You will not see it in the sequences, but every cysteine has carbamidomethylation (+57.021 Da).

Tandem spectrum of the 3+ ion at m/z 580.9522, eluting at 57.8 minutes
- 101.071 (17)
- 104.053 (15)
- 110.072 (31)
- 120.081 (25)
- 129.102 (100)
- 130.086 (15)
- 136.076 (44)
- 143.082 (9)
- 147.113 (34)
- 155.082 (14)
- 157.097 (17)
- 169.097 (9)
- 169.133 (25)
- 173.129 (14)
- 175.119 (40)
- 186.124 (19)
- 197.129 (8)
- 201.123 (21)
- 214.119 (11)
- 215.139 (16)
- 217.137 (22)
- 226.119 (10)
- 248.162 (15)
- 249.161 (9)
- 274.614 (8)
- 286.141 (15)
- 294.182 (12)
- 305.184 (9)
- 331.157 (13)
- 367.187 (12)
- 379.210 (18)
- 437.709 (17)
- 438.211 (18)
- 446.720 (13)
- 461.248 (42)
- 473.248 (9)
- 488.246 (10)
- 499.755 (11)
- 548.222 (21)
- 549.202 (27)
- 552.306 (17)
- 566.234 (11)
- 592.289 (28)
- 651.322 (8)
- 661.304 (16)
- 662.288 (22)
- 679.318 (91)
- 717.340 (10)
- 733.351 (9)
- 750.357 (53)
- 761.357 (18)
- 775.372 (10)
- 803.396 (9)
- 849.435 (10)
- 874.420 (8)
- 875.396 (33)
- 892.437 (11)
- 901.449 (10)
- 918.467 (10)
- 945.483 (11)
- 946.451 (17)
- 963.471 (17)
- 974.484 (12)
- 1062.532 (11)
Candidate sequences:
1) QNEGHIVNVASMSAQR, almost certain
Chemical formula: C70H117N25O25S; Theoretical neutral mass: 1739.8373 Da; Mass error: -1.5 ppm; From protein: Short-chain dehydrogenase/reductase 3 (DPMN_072028, A0A9D3Z7U1); Location: 138-153; Order not fixed by the main ion series: Q1-H5, S13-Q15
Peak annotations:
mz,ion
679.318,b6
750.357,y7
461.248,y4
175.119,y1
875.396,b8-NH3
110.072,imm H
592.289,y5
549.202,b5-NH3
662.288,b6-NH3
548.222,b5-H2O
186.124,internal VN-CO
761.357,b7-NH3
438.211,b8-NH3²⁺
437.709,b8-H2O²⁺
963.471,y9
101.071,a1
946.451,y9-NH3
661.304,b6-H2O
104.053,imm M
446.720,b8²⁺
331.157,b6-H2O²⁺
214.119,internal VN
566.234,b5
892.437,b8
1062.532,b10
849.435,y8
874.420,b8-H2O
651.322,a6
274.614,b5-H2O²⁺

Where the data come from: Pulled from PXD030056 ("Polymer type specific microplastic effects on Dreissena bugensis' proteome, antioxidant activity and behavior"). This sample is of Dreissena rostriformis bugensis origin. The sample: material: digestive gland. Digestion: trypsin. MS used: Q Exactive HF-X.